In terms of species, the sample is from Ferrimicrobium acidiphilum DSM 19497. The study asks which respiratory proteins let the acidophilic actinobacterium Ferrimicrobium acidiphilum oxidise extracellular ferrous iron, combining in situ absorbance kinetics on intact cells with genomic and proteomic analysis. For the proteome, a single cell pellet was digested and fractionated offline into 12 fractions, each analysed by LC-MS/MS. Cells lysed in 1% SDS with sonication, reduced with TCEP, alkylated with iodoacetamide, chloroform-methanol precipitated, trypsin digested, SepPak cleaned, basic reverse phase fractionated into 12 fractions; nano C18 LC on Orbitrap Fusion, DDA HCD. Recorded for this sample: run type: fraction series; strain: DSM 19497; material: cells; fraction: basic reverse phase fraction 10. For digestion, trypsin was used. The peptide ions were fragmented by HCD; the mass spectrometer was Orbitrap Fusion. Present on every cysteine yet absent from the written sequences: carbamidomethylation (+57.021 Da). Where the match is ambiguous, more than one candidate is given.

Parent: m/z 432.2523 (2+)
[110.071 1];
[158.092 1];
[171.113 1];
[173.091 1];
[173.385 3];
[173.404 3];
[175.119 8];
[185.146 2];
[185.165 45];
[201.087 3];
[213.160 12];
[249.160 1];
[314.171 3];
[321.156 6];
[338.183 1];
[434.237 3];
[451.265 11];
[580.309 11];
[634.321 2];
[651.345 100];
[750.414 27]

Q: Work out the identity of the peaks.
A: 175.12: y1, 338.18: y2, 451.27: y3, 580.31: y4, 651.35: y5, 750.41: y6, 213.16: b2, 158.09: y1-NH3, 321.16: y2-NH3, 434.24: y3-NH3, 634.32: y5-NH3, 185.17: a2, 171.11: internal VA, 173.09: internal AE-CO, 201.09: internal AE, 314.17: internal AEL

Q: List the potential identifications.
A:
- IVAELYR, probability 0.99

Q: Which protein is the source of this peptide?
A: 2-phospho-L-lactate transferase (cofD, A0A0D8FXU7), residues 262 to 268.